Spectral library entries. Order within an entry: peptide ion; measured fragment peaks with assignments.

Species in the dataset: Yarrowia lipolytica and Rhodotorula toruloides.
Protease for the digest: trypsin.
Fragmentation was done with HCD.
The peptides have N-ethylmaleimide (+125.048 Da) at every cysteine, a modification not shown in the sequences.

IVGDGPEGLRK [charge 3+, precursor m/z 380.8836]
115.086 1
127.049 6
127.086 8 int GP-CO
129.101 5 y1-H2O+
130.085 3 y1-NH3+
136.075 1
145.060 4 int GD-CO
147.112 4 y1+
155.081 6 int GP
157.096 4 int VG
173.055 7 int GD
175.118 2
178.316 1
185.055 1
185.164 57 a2+
199.107 3 int PE-CO
213.159 10 b2+
220.107 2
224.102 1
227.102 3 int PE
230.076 3 int GDG
237.163 2 y4++
252.097 1
256.128 1
272.123 3 int VGD
281.124 5
284.123 5 int GPE
286.162 1
288.202 1
292.679 5 y5-H2O++
303.213 6 y2+
320.906 1
324.180 2
327.128 2 int GDGP
327.213 1 int GLR
329.144 2 int VGDG
332.200 3
341.204 2 y6-H2O++
345.224 7
347.135 1
350.210 40 y6++
361.199 2
369.716 4 y7-H2O++
370.209 2 y7-NH3++
378.721 100 y7++
378.763 2
410.167 1
414.234 1 a5+
416.228 1
416.298 4 y3+
418.224 2
425.231 20
427.229 5 y8-H2O++
427.721 1 y8-NH3++
436.234 15 y8++
438.161 2
442.229 2 b5+
446.734 5
455.308 2 y4-H2O+
455.740 29 y9-H2O++
456.173 1
456.249 2
464.745 71 y9++
473.319 46 y4+
474.266 3
505.274 5 y10-H2O++
514.280 38 y10++
550.302 1
553.310 1 int PEGLR
571.320 4
584.351 10 y5-H2O+
585.339 1 y5-NH3+
602.362 28 y5+
610.330 2
612.344 1
628.341 5
647.356 1
681.410 1 y6-H2O+
699.414 24 y6+
738.422 2 y7-H2O+
739.408 2 y7-NH3+
743.368 2
756.435 27 y7+
764.364 1
782.379 3
800.388 4
871.461 8 y8+
881.449 1
899.460 1
910.473 4 y9-H2O+
928.483 18 y9+
Confidence in the match: 0.99

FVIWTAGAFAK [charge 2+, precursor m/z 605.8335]
120.080 28 imm(F)
129.201 2
141.101 6
159.091 5 imm(W)
160.078 2
178.318 12
218.148 4 y2+
219.125 3
219.148 77 a2+
247.115 4
247.143 75 b2+
272.174 6 int IW-CO
278.280 3
300.169 11 int IW
315.205 3
334.194 3
360.227 13 b3+
365.216 5 y3+
473.759 12 y9-H2O++
482.768 5 y9++
493.272 12 y5+
546.315 4 b4+
564.312 21 y6+
665.360 71 y7+
817.454 3
833.430 4 y8-H2O+
851.258 6
851.439 100 y8+
946.510 4 y9-H2O+
964.524 84 y9+
965.546 4
1063.599 4 y10+
Confidence in the match: 0.99

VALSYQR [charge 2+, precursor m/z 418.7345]
112.086 1 imm(R-NH3)
120.080 1
129.102 1
136.075 7 imm(Y)
143.117 44 a2+
157.132 5 int AL-CO
158.091 2 y1-NH3+
171.112 30 b2+
173.128 3 int LS-CO
175.118 18 y1+
178.326 2
185.128 2 int AL
201.122 4 int LS
223.107 3 int SY-CO
246.154 1
251.103 1 int SY
268.137 3 y4-H2O++
269.124 3
272.159 1 int ALS
284.197 2 b3+
286.150 7 y2-NH3+
292.129 2 int YQ
303.176 4 y2+
333.681 3 y5++
346.177 1
360.194 2 y6-H2O++
369.694 1
379.162 1 int SYQ
384.161 1
432.188 2
449.214 3 y3-NH3+
466.240 18 y3+
535.266 1 y4-H2O+
536.247 4 y4-NH3+
553.172 1
553.272 75 y4+
563.258 2
576.289 1
631.325 1
648.347 5 y5-H2O+
649.330 3 y5-NH3+
666.222 1
666.356 100 y5+
700.344 1
719.381 2 y6-H2O+
720.361 1 y6-NH3+
723.317 1
737.393 60 y6+
Confidence in the match: 0.99

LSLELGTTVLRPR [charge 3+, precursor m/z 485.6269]
125.106 1
155.117 2
173.127 18 a2+
175.118 1 y1+
178.315 1
183.112 2 b2-H2O+
201.122 15 b2+
215.138 5 int LE-CO
243.133 6 int LE
272.170 3 y2+
296.196 7 b3-H2O+
330.165 3 int SLE
371.239 1 y6++
415.254 2 a4+
418.921 2 y11+++
421.763 3 y7++
425.241 1 b4-H2O+
428.268 1 y3+
443.249 3 b4+
450.274 35 y8++
497.810 1 y9-H2O++
506.816 59 y9++
524.330 2 y4-NH3+
541.354 1 y4+
562.332 7 y10-H2O++
571.337 71 y10++
609.870 1
618.873 2 y11-H2O++
623.399 1 y5-NH3+
627.879 94 y11++
662.390 10 y12-H2O++
671.395 100 y12++
676.387 10
724.443 2 y6-NH3+
741.466 1 y6+
882.512 2 y8-NH3+
899.537 2 y8+
995.598 1 y9-NH3+
Confidence in the match: 0.99